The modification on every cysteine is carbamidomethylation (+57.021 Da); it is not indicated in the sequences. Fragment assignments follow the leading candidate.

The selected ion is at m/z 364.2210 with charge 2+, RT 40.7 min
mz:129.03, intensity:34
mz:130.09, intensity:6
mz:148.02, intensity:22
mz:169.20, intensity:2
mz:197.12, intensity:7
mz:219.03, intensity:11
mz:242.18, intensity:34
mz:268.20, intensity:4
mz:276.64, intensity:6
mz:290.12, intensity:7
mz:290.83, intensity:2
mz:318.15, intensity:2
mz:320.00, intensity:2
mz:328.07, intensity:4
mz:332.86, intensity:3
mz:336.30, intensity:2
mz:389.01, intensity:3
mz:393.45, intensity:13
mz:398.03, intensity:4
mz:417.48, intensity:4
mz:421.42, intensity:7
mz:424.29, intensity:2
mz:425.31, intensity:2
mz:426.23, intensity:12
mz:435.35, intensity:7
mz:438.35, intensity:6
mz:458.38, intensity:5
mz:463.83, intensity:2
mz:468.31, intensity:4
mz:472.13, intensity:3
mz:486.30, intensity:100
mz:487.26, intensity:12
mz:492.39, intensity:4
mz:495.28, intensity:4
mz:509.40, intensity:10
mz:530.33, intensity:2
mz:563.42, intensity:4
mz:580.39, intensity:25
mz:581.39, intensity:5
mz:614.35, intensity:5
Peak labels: y_1 at 148.02, y_2 at 219.03, b_2 at 242.18, y_3 at 290.12, b_4 at 438.35, y_5-H2O at 468.31, y_5 at 486.30, y_5 iso1 at 487.26, b_5-NH3 at 492.39, b_5 at 509.40, b_6-NH3 at 563.42, b_6 at 580.39, b_6 iso1 at 581.39, y_6 at 614.35
Interpretation: LKPVAAE
Assignment confidence: 99%
Modifications: none
Formula: C33H58N8O10
Bond coverage: 5 of 6
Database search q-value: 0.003
Organism: Schizosaccharomyces pombe
Measured neutral mass: 726.427 Da
Specificity: one end was not made by the enzyme
Residues the ladder does not order: P3-V4

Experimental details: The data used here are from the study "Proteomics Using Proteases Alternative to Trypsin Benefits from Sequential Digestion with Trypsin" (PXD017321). Sample organism: Schizosaccharomyces pombe OY26. Conditions of this sample: strain: oy26; material: whole cell lysate; extract: in-gel digest with GluC. Proteins were proteolysed with Glu-C. The spectra come from LTQ Orbitrap Elite, and fragmentation was by CID. Fragment tolerance: 0.5 m/z.